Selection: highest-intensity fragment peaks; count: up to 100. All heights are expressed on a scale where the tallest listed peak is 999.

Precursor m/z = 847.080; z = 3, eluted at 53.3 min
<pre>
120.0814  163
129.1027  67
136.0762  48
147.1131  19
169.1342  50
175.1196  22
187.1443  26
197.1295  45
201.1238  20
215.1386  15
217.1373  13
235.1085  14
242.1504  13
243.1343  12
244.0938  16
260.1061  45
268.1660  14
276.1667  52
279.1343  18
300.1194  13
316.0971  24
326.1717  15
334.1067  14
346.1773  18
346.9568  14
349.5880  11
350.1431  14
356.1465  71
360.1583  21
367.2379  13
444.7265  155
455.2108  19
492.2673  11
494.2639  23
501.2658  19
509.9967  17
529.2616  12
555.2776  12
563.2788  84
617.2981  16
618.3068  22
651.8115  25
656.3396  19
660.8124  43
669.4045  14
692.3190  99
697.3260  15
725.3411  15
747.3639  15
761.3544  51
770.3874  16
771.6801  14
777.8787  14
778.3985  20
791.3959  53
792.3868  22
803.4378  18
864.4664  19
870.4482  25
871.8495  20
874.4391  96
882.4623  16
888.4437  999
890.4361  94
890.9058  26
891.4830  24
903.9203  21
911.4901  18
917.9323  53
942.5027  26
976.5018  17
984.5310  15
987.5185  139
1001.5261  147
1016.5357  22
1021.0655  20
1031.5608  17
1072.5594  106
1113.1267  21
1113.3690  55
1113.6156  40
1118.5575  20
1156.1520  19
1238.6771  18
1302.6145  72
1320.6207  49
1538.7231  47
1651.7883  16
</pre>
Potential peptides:
  KVDGETMIIMDSFALPVEGTETR [strong, 90%]
Modified residues: none
Formula: C109H179N27O38S2
Explained intensity: 68%
Cleavages seen: 15 of 22
Protein match: COP9 signalosome complex subunit 5 (COPS5, Q92905)
Protein positions: 84-106
Taxon: Homo sapiens
Measured neutral mass: 2538.218 Da
Order not shown by the fragments: K1-E5, T6-M7, G19-E21
Fragment ions:
mz,ion
175.1196,y1
276.1667,y2
563.2788,y5
692.3190,y6
791.3959,y7
888.4437,y8
444.7265,y8 2+
1001.5261,y9
501.2658,y9 2+
1072.5594,y10
529.2616,b5
761.3544,b7
874.4391,b8
987.5185,b9
494.2639,b9 2+
1118.5575,b10
617.2981,b11 2+
1320.6207,b12
660.8124,b12 2+
1538.7231,b14
1651.7883,b15
492.2673,y9-H2O 2+
326.1717,b3-NH3
1302.6145,b12-H2O
651.8115,b12-H2O 2+
725.3411,b13-H2O 2+
169.1342,internal-PV-CO
197.1295,internal-PV
235.1085,internal-SF
316.0971,internal-MDS-H2O
334.1067,internal-MDS
346.1773,internal-TMI
360.1583,internal-IMD
120.0814,imm F

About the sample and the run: Biological source: Homo sapiens. MS/MS fragmentation: HCD.